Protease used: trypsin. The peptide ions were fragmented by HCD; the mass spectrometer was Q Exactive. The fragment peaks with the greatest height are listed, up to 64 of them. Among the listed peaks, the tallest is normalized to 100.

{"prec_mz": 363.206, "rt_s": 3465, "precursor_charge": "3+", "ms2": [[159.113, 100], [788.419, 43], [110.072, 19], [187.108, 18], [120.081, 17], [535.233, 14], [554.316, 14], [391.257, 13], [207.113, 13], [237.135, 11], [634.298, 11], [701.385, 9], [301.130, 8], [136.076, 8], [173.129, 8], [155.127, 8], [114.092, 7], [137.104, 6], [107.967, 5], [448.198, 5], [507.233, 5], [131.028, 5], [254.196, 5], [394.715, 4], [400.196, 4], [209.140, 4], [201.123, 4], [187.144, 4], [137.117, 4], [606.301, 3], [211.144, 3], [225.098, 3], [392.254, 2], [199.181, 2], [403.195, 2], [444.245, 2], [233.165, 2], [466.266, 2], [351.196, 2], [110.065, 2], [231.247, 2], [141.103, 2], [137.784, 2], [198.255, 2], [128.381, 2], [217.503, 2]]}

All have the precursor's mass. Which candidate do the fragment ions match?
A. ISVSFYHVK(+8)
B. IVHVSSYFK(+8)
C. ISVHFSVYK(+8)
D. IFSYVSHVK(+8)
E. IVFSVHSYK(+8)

A (ISVSFYHVK(+8)). How many b and y ions match? 10 for A, 1 for B, 5 for C, 3 for D and 1 for E.

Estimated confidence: very high
Fragment annotation:
imm. H 110.072
imm. F 120.081
imm. Y 136.076
y1-H2O 137.117
y1 155.127
a2 173.129
b2 201.123
y2 254.196
y5++ 351.196
y3 391.257
y6++ 394.715
int(YHV) 400.196
y7++ 444.245
int(FYH) 448.198
int(SFYH) 535.233
y4 554.316
y5 701.385
y6 788.419